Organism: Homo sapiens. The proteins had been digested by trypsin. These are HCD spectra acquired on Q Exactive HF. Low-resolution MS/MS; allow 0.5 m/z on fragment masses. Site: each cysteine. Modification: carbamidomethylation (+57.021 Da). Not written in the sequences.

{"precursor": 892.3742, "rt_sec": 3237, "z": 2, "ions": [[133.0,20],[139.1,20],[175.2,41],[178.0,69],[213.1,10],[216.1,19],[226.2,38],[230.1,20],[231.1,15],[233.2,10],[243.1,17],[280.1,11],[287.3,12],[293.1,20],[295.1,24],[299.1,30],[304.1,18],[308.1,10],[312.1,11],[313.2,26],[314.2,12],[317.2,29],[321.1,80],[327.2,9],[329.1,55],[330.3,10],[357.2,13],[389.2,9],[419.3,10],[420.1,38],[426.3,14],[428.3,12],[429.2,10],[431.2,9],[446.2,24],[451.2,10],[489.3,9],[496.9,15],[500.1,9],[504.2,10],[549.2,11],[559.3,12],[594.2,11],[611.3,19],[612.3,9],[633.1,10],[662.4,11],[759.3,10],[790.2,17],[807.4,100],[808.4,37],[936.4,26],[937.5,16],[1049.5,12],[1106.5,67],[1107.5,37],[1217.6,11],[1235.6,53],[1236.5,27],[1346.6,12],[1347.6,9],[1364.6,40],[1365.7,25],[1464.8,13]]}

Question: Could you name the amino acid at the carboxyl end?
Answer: Arginine, R.

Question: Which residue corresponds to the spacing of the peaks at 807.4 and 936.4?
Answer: The spacing comes out at 129.0. That corresponds to glutamate (E), residue mass 129.0.

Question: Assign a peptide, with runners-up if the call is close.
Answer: CCVEEGLEPVCFER (almost certain, 99%)

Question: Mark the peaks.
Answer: 133.0 is a1, 175.2 is y1, 293.1 is a2, 304.1 is y2, 321.1 is b2, 420.1 is b3, 451.2 is y3, 549.2 is b4, 594.2 is y4-NH3, 611.3 is y4, 612.3 is y4 isotope, 807.4 is y6, 808.4 is y6 isotope, 936.4 is y7, 937.5 is y7 isotope, 1049.5 is y8, 1106.5 is y9, 1107.5 is y9 isotope, 1235.6 is y10, 1236.5 is y10 isotope, 1346.6 is y11-H2O, 1364.6 is y11, 1365.7 is y11 isotope

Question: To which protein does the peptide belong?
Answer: Flavin-containing monooxygenase 5 (FMO5, P49326), residues 21 to 34.